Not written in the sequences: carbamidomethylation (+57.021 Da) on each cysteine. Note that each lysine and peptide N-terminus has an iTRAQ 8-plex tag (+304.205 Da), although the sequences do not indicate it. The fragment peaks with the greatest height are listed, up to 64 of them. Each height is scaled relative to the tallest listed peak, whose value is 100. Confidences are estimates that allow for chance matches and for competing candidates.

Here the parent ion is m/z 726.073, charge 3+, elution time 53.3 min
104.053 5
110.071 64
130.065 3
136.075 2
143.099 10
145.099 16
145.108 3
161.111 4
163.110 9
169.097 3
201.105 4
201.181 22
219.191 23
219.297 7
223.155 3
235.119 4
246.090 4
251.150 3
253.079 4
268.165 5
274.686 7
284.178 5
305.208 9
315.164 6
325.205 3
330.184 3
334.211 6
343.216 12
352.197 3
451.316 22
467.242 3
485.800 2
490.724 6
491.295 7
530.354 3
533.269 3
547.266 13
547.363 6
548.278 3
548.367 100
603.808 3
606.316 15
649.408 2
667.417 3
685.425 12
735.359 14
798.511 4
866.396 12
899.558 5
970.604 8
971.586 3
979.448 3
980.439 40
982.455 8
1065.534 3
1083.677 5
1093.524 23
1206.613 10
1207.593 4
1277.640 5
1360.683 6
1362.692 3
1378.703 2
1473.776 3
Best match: WDEMNILATLHPK (99%)
Elemental formula: C85[13C]14H158N24[15N]2O26S; Theoretical neutral mass: 2175.1972 Da; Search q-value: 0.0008; Protein: Protein phosphatase inhibitor 2 (C7M84_001473, A0A3R7ML93); Residues: 33-45
Explained peaks:
m/z 451.316: y1
m/z 548.367: y2
m/z 274.686: y2²⁺
m/z 685.425: y3
m/z 343.216: y3²⁺
m/z 798.511: y4
m/z 899.558: y5
m/z 970.604: y6
m/z 485.800: y6²⁺
m/z 1083.677: y7
m/z 491.295: b1
m/z 606.316: b2
m/z 735.359: b3
m/z 866.396: b4
m/z 980.439: b5
m/z 1093.524: b6
m/z 1206.613: b7
m/z 1277.640: b8
m/z 1378.703: b9
m/z 530.354: y2-H2O
m/z 667.417: y3-H2O
m/z 1360.683: b9-H2O
m/z 1473.776: b10-H2O
m/z 1065.534: a6
m/z 223.155: internal LH-CO
m/z 235.119: internal HP
m/z 246.090: internal MN
m/z 251.150: internal LH
m/z 352.197: internal TLH
m/z 104.053: Imm-M
m/z 110.071: Imm-H

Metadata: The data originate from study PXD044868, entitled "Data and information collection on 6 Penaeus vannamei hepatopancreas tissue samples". Organism(s): Penaeus vannamei. The sample: material: hepatopancreas; treatment: white spot syndrome virus infection; time: 12 h post infection. The peptides result from digestion with trypsin. Measurements were performed with Q Exactive HF as the instrument.